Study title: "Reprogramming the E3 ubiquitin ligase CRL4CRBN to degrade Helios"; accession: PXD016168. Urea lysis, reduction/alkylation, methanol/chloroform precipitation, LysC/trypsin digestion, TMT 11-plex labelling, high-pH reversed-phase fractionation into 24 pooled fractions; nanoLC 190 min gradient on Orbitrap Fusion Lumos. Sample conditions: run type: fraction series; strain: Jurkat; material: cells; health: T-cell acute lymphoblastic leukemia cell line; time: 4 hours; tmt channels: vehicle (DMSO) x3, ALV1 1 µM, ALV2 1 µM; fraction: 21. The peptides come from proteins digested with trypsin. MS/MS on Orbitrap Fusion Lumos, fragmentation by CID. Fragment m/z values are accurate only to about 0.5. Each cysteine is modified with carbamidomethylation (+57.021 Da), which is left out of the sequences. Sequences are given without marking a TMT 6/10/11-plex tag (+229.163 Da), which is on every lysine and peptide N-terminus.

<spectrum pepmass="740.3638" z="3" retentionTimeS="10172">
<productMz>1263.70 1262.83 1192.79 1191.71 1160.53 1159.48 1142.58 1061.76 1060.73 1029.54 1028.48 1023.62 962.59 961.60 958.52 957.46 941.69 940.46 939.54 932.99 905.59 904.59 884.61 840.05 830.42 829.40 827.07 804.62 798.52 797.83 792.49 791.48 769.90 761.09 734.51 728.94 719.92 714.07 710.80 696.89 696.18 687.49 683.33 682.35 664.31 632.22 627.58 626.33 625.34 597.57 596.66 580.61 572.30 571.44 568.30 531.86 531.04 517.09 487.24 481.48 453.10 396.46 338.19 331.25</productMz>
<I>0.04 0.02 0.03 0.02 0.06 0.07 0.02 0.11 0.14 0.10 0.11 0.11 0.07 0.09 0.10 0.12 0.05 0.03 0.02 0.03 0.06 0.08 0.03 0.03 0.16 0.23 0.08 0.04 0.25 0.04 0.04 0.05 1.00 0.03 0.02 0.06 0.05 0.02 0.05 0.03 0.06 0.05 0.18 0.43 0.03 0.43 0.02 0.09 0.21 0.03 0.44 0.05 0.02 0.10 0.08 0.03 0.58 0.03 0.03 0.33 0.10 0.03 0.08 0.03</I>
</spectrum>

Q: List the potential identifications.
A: QAAAYGLGVMAQFGGDDYR, very high

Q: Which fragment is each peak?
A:
769.90: b13^2
531.04: b9^2
596.66: b10^2
682.35: y6
632.22: b11^2
481.48: b8^2
829.40: y7
625.34: y5
683.33: y6 iso1
830.42: y7 iso1
1060.73: b9
957.46: y8
1028.48: y9
1061.76: b9 iso1
453.10: b7^2 or y3
571.44: b4
626.33: y5 iso1
961.60: b8
338.19: y2
904.59: b7
568.30: y4
1159.48: y10
962.59: b8 iso1
1160.53: y10 iso1
905.59: b7 iso1
941.69: b17^2
791.48: b6
664.31: y6-H2O
940.46: y8-NH3
734.51: b5
572.30: b4 iso1
1262.83: b11
1191.71: b10
939.54: y8-H2O

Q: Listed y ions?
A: y2, y4, y5, y6, y7, y8, y9 and y10.

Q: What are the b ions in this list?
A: b4, b5, b6, b7, b8, b9, b10, b11, b13 and b17.